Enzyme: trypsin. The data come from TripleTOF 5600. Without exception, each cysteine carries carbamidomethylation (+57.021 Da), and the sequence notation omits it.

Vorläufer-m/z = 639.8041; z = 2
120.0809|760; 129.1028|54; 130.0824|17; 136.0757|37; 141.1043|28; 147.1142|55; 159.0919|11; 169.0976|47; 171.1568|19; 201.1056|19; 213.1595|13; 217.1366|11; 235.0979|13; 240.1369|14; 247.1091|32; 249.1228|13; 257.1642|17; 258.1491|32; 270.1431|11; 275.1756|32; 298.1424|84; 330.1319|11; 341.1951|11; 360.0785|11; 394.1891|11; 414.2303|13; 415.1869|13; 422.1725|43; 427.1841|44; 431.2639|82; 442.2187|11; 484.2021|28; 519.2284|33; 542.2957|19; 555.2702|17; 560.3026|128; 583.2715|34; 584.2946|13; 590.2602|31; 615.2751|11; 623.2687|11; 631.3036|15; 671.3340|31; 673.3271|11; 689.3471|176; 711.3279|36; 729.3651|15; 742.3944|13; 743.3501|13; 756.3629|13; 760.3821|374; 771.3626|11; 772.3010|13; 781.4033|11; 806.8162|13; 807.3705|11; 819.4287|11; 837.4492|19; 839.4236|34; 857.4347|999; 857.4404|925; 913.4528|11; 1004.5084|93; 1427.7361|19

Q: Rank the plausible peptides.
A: (-17.03)-QYFPAEEGVQK (prob. 0.99)

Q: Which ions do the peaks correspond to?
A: 120.08 imm(F), 129.10 y1-H2O, 136.08 imm(Y), 141.10 internal-PA-CO, 147.11 y1, 169.10 internal-PA, 247.11 a2, 257.16 y2-H2O, 258.15 y2-NH3, 275.18 y2, 298.14 internal-PAE, 330.13 internal-AEE, 414.23 y4-NH3, 415.19 internal-EEGV, 422.17 b3, 427.18 internal-PAEE, 431.26 y4, 484.20 internal-PAEEG, 519.23 b4, 542.30 y5-H2O, 560.30 y5, 583.27 internal-PAEEGV, 584.29 y10^2, 590.26 b5, 671.33 y6-H2O, 689.35 y6, 743.35 y7-NH3, 760.38 y7, 839.42 y8-H2O, 857.43 y8, 1004.51 y9

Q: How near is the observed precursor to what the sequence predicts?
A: From the calculated m/z, 639.8037, an error of +0.6 ppm follows.

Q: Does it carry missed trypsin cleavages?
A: No missed cleavages.

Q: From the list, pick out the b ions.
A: b3, b4 and b5.